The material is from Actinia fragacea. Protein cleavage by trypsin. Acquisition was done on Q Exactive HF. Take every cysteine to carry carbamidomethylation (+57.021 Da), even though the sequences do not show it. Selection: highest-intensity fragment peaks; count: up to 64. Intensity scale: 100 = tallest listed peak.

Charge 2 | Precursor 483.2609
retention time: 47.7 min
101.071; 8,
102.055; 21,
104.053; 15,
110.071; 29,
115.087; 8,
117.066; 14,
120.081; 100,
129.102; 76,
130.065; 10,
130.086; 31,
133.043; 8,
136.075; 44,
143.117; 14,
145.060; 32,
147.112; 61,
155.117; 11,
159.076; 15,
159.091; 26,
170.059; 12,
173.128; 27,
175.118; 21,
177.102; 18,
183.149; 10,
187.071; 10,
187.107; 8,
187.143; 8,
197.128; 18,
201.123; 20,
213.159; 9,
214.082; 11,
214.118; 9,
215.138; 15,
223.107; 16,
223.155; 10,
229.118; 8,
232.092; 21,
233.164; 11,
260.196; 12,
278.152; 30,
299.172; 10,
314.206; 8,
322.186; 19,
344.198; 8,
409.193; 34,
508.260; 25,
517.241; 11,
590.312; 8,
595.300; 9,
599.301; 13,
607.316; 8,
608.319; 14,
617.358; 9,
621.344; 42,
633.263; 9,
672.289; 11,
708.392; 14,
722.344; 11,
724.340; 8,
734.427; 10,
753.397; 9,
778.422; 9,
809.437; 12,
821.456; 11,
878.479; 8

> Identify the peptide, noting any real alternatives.
SGSLLVMMK (confidence 0.99)

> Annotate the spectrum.
immonium M = 104.053 | a2 = 117.066 | y1-18 = 129.102 | y1-17 = 130.086 | b2 = 145.060 | y1 = 147.112 | b3-18 = 214.082 | b3 = 232.092 | y2 = 278.152 | SLL internal = 314.206 | LVM internal = 344.198 | y3 = 409.193 | y4 = 508.260 | y5 = 621.344 | y6 = 734.427 | y7 = 821.456 | y8 = 878.479

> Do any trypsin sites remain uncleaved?
None were missed.

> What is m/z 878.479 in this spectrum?
You are looking at y8 at m/z 878.479, which corresponds to the last 8 residues (GSLLVMMK), charge 1+.

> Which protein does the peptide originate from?
Calcyclin-binding protein (LOC116299389, A0A6P8I7D9, Actinia tenebrosa), residues 152 to 160.

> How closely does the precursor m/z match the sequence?
The m/z should be 483.2616 in theory, so the error is -1.4 ppm.